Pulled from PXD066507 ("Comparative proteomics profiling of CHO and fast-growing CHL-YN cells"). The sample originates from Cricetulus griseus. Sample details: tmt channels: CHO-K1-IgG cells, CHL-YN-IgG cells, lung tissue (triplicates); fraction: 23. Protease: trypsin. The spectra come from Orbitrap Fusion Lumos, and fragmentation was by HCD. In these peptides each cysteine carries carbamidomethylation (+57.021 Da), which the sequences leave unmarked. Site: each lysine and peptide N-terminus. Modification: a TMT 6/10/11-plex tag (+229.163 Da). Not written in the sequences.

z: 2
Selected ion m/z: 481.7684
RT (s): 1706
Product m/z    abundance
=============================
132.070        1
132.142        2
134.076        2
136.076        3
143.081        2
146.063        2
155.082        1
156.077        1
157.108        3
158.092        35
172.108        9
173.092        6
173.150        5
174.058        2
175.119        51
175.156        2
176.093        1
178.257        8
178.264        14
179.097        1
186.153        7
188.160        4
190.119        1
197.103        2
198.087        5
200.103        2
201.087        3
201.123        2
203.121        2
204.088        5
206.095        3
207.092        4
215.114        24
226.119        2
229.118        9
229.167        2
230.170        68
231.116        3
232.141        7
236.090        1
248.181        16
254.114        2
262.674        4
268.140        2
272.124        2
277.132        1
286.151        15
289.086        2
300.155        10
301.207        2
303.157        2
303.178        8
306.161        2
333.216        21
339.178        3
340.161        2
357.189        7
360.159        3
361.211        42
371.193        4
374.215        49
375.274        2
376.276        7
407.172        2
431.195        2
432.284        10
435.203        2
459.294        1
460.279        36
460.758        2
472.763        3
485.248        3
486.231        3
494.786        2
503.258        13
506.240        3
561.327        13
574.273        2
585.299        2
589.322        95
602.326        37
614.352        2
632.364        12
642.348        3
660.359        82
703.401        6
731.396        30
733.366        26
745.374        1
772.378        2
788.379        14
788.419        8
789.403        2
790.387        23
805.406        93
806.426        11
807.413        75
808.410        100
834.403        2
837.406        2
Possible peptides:
  MVEAAGR 0.99
Elemental formula: C37[13C]4H72N11[15N]O12S
Calculated monoisotopic mass: 961.5218 Da
Error: +0.5 ppm
Measured neutral mass: 961.522 Da
Order taken from the database: none
Ions assigned: internal AA = 143.081; y_1-18 = 157.108; y_1-17 = 158.092; internal EA-28 = 173.092; y_1 = 175.119; y_4-17^2 = 179.097; internal AAG = 200.103; internal EA = 201.087; internal VE-28 = 201.123; y_2-17 = 215.114; internal VE = 229.118; intact tag = 230.170; y_2 = 232.141; internal EAA-18 = 254.114; internal EAA = 272.124; y_3-17 = 286.151; internal VEA = 300.155; y_3 = 303.178; a_1 = 333.216; y_4-17 = 357.189; b_1 = 361.211; internal VEAA = 371.193; y_4 = 374.215; a_2 = 432.284; b_2 = 460.279; precursor-18^2 = 472.763; y_5-18 = 485.248; y_5-17 = 486.231; y_5 = 503.258; a_3 = 561.327; y_6-17 = 585.299; b_3 = 589.322; y_6 = 602.326; a_4 = 632.364; b_4-18 = 642.348; b_4 = 660.359; a_5 = 703.401; b_5 = 731.396; b_6 = 788.419